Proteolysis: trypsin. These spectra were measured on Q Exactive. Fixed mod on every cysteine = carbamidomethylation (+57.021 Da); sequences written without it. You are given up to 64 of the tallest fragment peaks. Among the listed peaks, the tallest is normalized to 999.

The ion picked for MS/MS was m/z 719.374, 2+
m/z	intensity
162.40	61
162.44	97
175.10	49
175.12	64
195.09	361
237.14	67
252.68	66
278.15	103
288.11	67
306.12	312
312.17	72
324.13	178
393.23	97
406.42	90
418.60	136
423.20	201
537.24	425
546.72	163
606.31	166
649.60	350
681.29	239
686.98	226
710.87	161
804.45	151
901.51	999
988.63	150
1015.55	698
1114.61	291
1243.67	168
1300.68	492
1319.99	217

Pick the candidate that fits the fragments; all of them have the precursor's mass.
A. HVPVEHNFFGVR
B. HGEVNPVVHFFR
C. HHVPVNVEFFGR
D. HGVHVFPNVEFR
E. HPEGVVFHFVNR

HGEVNPVVHFFR, candidate B.

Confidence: 0.99
Explained peaks: y1 (175.12) | b2 (195.09) | b3-18 (306.12) | b3 (324.13) | b4 (423.20) | b5 (537.24) | y4 (606.31) | parent-17(2+) (710.87) | y6 (804.45) | y7 (901.51) | y8 (1015.55) | y9 (1114.61) | y10 (1243.67) | y11 (1300.68)